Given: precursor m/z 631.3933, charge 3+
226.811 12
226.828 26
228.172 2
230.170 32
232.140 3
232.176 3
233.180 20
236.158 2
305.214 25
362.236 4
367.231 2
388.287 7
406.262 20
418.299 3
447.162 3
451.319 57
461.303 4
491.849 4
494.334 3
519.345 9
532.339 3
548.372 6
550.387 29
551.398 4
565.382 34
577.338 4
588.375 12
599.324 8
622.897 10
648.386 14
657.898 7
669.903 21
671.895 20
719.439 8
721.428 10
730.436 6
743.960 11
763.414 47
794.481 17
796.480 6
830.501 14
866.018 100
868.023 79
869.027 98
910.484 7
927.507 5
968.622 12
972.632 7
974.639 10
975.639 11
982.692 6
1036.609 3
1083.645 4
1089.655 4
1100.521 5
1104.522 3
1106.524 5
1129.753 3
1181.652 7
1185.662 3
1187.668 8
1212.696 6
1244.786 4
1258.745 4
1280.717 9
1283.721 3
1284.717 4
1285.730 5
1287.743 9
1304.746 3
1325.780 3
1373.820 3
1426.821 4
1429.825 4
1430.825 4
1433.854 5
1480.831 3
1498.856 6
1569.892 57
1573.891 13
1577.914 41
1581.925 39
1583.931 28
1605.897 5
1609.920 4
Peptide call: (+304.21)-TLEDFK(+304.21)VK(+304.21)
P(correct): 0.99
Mods: a TMTpro tag on the N-terminus, a TMTpro tag on K6 and a TMTpro tag on K8
Formula: C69[13C]21H149N13[15N]6O23
Precursor mass error: -1.0 ppm
Intensity explained: 27%
Backbone bonds with an ion: 7 of 7
Neutral mass: 1891.158 Da
Annotated peaks: 305.214 (cleaved tag), 406.262 (b1+), 451.319 (y1+), 491.849 (y3++), 519.345 (b2+), 550.387 (y2+), 565.382 (y4++), 622.897 (y5++), 648.386 (b3+), 671.895 (b6++), 721.428 (b7++), 743.960 (y7++), 763.414 (b4+), 910.484 (b5+), 982.692 (y3+), 1129.753 (y4+), 1244.786 (y5+), 1373.820 (y6+)

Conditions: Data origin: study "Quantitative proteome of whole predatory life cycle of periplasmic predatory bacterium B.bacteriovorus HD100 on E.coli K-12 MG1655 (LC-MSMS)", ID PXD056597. The analysed material came from Bdellovibrio bacteriovorus HD100. Sample conditions: strain: HD100 and K-12 MG1655; material: cell pellet; genotype: wild type; medium: Ca/HEPES buffer. Digested with trypsin. The mass spectrometer used for acquisition was Orbitrap Fusion Lumos.